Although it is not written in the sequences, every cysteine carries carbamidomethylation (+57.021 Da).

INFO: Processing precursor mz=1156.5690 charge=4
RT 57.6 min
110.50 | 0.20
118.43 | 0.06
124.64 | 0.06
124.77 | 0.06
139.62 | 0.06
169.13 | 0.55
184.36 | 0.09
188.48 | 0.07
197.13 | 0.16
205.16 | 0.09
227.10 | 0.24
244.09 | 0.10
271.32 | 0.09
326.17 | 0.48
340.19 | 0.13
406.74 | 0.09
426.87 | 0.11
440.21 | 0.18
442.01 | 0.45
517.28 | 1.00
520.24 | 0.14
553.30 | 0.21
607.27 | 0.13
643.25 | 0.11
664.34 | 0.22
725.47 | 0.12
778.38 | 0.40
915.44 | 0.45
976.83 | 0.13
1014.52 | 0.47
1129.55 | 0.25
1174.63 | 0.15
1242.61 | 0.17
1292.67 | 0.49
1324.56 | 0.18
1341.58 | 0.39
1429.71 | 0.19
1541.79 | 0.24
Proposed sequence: ENEGLHQFEEQPVENLFPELTNLTSSVLWLDVHNFPGTSR (confidence 90%)
Elemental formula: C207H308N54O67; Error: +2.5 ppm; Share of listed intensity explained: 67%; Source protein: KICSTOR complex protein kaptin (KPTN, Q9Y664); Location: 175-214; Residues whose order the peaks leave open: E1-N2, E3-Q11, P12-V27, L28-W29, P36-R40
Peak identities: 517.28 y5, 664.34 y6, 778.38 y7, 915.44 y8, 1014.52 y9, 1129.55 y10, 1242.61 y11, 1541.79 y13, 244.09 b2, 1341.58 b11, 1324.56 b11-NH3, 169.13 internal-PV-CO, 197.13 internal-PV, 227.10 internal-PE, 326.17 internal-PVE, 340.19 internal-PEL, 440.21 internal-PVEN, 553.30 internal-PVENL

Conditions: The sample was taken from Homo sapiens. Digestion was done with trypsin. The experiment used HCD for fragmentation.